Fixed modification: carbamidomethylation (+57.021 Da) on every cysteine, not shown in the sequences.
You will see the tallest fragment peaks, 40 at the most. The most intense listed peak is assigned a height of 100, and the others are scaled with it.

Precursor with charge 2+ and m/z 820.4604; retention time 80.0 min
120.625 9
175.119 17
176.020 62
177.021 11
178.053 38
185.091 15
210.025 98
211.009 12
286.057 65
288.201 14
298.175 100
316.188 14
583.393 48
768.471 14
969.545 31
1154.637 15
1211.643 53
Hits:
1. TTLLGGGASNGQPVVIR | confident, 99%
Chemical formula: C70H122N22O23
Intensity explained: 52%
Bonds covered: 8 of 16
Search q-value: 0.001
Source protein: Tumor-supressor protein (l(3)mbt, O76931)
Position in protein: 141-157
Protein's organism: Drosophila melanogaster
Neutral mass: 1638.906 Da
Interpreted peaks:
175.119: y1 +R
288.201: y2 +I
583.393: y5 +PVV
768.471: y7 +GQ
969.545: y9 +SN
1154.637: y12 +GGA
1211.643: y13 +G
316.188: b3 +TTL
185.091: b2-H2O
298.175: b3-H2O

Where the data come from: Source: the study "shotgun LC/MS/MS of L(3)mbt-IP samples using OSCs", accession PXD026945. Source organism: Drosophila melanogaster. Sample conditions: strain: ovarian somatic cells (OSC); material: nuclear extract; medium: Shields and Sang M3 insect medium with fly extract and FBS; extract: anti-L(3)mbt immunoprecipitate. Proteins were proteolysed with trypsin. The mass spectrometer used was Q Exactive Plus, with HCD as the fragmentation method.